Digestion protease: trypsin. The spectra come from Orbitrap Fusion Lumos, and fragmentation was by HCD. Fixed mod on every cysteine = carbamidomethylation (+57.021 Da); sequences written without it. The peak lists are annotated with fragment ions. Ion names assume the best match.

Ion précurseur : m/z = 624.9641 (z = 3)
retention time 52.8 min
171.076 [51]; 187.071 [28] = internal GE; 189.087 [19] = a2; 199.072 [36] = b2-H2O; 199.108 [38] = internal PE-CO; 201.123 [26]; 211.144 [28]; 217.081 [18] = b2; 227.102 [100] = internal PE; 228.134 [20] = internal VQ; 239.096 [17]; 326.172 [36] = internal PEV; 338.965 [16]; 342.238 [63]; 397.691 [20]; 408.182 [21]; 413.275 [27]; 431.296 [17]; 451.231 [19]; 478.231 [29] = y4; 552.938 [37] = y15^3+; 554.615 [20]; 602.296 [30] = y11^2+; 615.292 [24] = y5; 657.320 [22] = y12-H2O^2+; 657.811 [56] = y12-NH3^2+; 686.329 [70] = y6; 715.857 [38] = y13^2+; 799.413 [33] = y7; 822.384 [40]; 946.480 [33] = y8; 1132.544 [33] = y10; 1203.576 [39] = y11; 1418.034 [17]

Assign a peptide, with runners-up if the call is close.
ESPEVQAGEFLAHMAEK, 99%